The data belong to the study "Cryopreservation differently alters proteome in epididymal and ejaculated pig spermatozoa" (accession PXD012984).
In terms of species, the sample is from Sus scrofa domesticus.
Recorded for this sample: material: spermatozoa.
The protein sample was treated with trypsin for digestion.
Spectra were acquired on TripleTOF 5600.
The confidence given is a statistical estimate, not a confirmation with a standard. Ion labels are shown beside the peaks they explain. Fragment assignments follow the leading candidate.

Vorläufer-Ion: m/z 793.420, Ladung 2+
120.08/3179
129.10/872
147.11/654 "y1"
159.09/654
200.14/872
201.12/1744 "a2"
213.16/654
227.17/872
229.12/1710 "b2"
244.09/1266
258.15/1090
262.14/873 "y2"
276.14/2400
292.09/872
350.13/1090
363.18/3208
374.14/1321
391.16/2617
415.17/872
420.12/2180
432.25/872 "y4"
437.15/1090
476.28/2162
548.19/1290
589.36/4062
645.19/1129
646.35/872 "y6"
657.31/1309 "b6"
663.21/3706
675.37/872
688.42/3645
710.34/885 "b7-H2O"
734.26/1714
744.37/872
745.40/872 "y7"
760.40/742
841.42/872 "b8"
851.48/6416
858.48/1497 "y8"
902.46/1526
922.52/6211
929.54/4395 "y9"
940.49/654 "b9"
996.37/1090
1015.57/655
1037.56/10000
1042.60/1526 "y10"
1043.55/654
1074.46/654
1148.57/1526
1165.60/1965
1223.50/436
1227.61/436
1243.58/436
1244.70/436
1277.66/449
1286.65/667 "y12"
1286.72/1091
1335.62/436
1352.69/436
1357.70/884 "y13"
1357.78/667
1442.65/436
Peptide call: DLADELALVDVAVDK
Estimated probability: 0.99
Monoisotopic mass: 1584.8247 Da | Matched intensity: 20% | Backbone bonds with an ion: 10 of 14 | Protein: L-lactate dehydrogenase C chain (LDHC, Q9TSX5) | Location: 43-57 | Observed mass: 1584.825 Da